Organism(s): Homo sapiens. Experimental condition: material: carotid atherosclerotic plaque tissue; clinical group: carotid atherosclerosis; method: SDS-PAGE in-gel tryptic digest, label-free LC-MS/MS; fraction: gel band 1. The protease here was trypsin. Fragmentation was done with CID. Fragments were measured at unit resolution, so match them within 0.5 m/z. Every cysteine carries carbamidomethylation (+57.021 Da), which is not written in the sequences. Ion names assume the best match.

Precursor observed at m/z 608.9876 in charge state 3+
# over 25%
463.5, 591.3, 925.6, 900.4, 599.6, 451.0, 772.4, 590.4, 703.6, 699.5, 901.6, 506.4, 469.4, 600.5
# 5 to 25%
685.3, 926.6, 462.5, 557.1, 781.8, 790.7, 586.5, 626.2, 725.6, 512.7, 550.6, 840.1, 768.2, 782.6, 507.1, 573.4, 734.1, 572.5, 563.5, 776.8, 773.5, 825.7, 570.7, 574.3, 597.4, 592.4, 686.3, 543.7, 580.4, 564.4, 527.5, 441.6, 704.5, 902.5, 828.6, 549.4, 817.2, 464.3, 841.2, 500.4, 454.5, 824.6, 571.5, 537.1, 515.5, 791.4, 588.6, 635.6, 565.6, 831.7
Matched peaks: 586.5 is y5 | 699.5 is y6 +I | 828.6 is y7 +E | 925.6 is y8 +P | 463.5 is y8^2 | 703.6 is y12^2 | 768.2 is y13^2 +E | 825.7 is y14^2 +D | 685.3 is b5 | 772.4 is b6 +S | 900.4 is b7 +K | 451.0 is b7^2 | 734.1 is b12^2 | 790.7 is b13^2 +L | 840.1 is b14^2 +V | 686.3 is b5 iso1 | 773.5 is b6 iso1 | 901.6 is b7 iso1 | 926.6 is y8 iso1
Ranking:
1) [Formyl]-FDEHQSKPEILNLVK [high]
Modifications: formylation on the N-terminus
Elemental formula: C82H129N21O26
Calculated monoisotopic mass: 1823.9418 Da
Intensity explained: 44%
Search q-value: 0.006
Protein match: Collagen alpha-3(VI) chain (COL6A3, P12111)
Position in protein: 890-904
Species: Homo sapiens
Precursor neutral mass: 1823.941 Da
Order not shown by the fragments: H4-Q5, L11-N12